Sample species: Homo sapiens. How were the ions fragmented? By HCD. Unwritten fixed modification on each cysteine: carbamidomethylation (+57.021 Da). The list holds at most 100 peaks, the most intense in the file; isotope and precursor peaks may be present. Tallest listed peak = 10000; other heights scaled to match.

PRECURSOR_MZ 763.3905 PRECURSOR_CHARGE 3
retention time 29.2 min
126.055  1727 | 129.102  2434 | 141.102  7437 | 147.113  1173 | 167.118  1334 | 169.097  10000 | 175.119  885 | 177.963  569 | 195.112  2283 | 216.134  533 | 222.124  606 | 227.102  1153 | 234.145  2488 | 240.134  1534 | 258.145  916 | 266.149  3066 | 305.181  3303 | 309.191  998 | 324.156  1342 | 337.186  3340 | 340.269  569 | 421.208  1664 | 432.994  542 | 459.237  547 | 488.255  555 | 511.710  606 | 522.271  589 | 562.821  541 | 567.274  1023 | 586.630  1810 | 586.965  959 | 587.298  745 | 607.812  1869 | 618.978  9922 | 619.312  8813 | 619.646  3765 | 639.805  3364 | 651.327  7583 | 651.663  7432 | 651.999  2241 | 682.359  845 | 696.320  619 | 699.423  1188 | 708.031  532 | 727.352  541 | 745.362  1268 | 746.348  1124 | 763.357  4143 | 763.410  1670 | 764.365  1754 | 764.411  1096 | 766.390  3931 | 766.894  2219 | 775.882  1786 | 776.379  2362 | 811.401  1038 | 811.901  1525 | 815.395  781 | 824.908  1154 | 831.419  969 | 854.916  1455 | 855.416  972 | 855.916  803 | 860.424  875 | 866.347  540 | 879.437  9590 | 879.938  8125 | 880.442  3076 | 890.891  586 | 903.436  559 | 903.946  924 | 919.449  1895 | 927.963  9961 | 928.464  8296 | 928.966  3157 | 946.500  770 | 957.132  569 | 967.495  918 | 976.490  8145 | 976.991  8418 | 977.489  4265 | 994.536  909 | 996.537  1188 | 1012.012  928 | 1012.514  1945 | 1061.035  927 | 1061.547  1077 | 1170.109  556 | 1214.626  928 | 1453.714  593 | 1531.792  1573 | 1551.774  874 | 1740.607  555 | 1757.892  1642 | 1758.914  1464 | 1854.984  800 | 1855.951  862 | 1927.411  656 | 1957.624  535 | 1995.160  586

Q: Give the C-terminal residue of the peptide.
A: K, that is, lysine.

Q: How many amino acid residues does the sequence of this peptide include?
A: 21 amino acid residues.

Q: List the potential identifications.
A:
1) PAPAPPPEPERPKEVEFDASK [confident, 99%]

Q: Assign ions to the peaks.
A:
y1 147.113
y2 234.145
y3 305.181
y5 567.274
y6 696.320
y13^2 766.390
y15^2 879.437
y16^2 927.963
y17^2 976.490
y18^2 1012.012
b2 169.097
b3 266.149
b4 337.186
y1-18 129.102
y2-18 216.134
y16-17^2 919.449
a2 141.102
a4 309.191
int(PP-28) 167.118
int(PP) 195.112
int(PE) 227.102
int(APA) 240.134
int(KE) 258.145
int(PPE) 324.156
int(PPPE) 421.208
y13^2 iso1 766.894
y15^2 iso1 879.938
y15^2 iso2 880.442
y16^2 iso1 928.464
y16^2 iso2 928.966
y17^2 iso1 976.991
y17^2 iso2 977.489
y18^2 iso1 1012.514

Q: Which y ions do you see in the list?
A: y1, y2, y3, y5, y6, y13, y15, y16, y17 and y18.

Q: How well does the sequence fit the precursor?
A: The theoretical m/z is 763.3901, which gives an error of +0.5 ppm.

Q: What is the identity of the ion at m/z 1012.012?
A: mz=1012.012; ion=y18^2; description=the last 18 residues (APPPEPERPKEVEFDASK), charge 2+

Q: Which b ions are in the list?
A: b2, b3 and b4.